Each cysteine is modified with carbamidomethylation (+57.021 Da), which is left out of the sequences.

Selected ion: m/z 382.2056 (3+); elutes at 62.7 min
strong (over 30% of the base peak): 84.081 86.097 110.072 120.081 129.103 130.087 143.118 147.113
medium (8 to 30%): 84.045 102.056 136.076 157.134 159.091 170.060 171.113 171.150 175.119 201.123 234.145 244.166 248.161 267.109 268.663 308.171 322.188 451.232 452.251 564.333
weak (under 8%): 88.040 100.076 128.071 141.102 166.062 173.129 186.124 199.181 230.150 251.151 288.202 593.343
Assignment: AIHELEGFTK
ID confidence: confident
Formula: C52H81N13O16 | Mass error: +2.2 ppm | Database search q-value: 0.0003 | Measured neutral mass: 1143.595 Da | Residues whose order the peaks leave open: A1-H3, L5-E6, G7-F8
Peak identities:
m/z 84.045: imm(E-H2O)
m/z 84.081: imm(K-NH3)
m/z 86.097: imm(L/I)
m/z 102.056: imm(E)
m/z 110.072: imm(H)
m/z 120.081: imm(F)
m/z 129.103: y1-H2O
m/z 130.087: y1-NH3
m/z 147.113: y1
m/z 157.134: a2
m/z 230.150: y2-H2O
m/z 248.161: y2
m/z 251.151: IH internal
m/z 267.109: HE internal
m/z 322.188: b3
m/z 451.232: b4
m/z 452.251: y4

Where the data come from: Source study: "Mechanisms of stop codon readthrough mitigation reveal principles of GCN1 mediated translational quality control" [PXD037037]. The study covers Caenorhabditis elegans and Homo sapiens. The proteins had been digested by trypsin. The spectra come from Q Exactive HF, and fragmentation was by HCD.